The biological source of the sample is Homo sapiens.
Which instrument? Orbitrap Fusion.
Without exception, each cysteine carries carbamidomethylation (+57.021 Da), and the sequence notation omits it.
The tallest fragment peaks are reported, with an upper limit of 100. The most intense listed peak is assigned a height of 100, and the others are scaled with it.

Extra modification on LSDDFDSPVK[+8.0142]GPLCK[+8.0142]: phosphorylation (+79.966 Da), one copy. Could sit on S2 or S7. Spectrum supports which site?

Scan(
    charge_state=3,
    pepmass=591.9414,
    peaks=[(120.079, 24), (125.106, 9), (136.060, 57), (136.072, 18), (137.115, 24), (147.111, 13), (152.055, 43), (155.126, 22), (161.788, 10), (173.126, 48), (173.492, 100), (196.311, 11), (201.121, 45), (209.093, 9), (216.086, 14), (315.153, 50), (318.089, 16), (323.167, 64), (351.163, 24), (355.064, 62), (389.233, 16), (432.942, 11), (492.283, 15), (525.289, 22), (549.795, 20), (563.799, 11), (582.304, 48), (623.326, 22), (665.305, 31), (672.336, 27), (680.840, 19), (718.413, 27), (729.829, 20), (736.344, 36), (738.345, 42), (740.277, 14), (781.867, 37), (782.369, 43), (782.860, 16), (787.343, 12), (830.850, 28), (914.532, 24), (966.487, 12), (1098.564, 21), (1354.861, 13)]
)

The site is S7, and the peptide is written LSDDFDS[+79.9663]PVK[+8.0142]GPLCK[+8.0142]. Localization to S7 is in line with b2 at 201.121, y12++ at 729.829 and y13++ at 787.343; localization to S2 is not.

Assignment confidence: 0.99
What each peak is: [(315.153, "y2"), (582.304, "y5"), (173.126, "a2"), (201.121, "b2"), (782.369, "y14-H3PO4++ M+1"), (738.345, "y13-H3PO4++"), (781.867, "y14-H3PO4++"), (830.850, "y14++"), (718.413, "y6"), (120.079, "imm F"), (137.115, "y1-H2O"), (914.532, "y8"), (155.126, "y1"), (525.289, "y4"), (623.326, "y11-H3PO4++"), (1098.564, "y10-H3PO4"), (549.795, "y10-H3PO4++"), (729.829, "y12++"), (680.840, "y12-H3PO4++"), (318.089, "internal SDD"), (782.860, "y14-H3PO4++ M+2"), (492.283, "y9-H3PO4++"), (787.343, "y13++")]